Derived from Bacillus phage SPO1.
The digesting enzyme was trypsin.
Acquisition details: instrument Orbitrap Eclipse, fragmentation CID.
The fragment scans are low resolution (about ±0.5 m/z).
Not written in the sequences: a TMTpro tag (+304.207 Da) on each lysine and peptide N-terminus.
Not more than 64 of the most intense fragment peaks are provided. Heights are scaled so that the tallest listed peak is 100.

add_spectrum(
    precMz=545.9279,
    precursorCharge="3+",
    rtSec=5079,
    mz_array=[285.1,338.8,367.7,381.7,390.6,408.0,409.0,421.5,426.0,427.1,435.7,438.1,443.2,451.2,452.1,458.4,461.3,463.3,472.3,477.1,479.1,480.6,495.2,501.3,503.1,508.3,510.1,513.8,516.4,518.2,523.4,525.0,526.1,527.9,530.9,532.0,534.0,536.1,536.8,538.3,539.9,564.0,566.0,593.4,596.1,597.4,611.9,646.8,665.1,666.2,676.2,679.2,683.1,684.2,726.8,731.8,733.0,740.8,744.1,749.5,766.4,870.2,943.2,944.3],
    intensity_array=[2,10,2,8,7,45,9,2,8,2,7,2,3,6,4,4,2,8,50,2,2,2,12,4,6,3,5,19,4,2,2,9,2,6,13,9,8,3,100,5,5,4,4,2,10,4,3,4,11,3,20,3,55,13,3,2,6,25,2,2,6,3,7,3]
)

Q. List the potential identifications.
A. {"LNFSHGDFEEH": 0.99}

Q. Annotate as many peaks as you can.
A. 285.1 = y2, 338.8 = y5 2+, 435.7 = y7 2+, 479.1 = y8 2+, 538.3 = b7 2+, 676.2 = y5, 740.8 = b10 2+, 766.4 = b4, 870.2 = y7

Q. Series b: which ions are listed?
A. b4, b7 and b10.